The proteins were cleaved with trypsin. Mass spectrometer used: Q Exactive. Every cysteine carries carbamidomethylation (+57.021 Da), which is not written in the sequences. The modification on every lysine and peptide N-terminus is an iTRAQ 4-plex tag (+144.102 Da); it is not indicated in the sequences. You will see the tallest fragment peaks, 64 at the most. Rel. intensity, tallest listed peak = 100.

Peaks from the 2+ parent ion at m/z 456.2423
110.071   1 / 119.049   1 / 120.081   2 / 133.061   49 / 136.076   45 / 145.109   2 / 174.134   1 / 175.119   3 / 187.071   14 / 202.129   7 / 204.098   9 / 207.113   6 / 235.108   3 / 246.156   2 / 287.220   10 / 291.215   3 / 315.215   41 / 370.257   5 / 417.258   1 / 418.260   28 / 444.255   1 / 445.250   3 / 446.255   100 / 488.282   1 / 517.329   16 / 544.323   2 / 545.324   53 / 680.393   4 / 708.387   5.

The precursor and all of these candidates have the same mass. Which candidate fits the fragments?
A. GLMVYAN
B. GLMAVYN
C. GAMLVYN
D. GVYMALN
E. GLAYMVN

GLMVYAN, choice A.

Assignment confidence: very strong, 98%
Ions assigned: 133.061: y_1; 204.098: y_2; 202.129: b_1; 315.215: b_2; 446.255: b_3; 545.324: b_4; 708.387: b_5; 187.071: y_2-NH3; 174.134: a_1; 287.220: a_2; 418.260: a_3; 517.329: a_4; 680.393: a_5; 207.113: int(YA-CO); 235.108: int(YA); 136.076: immonium Y; 145.109: whole tag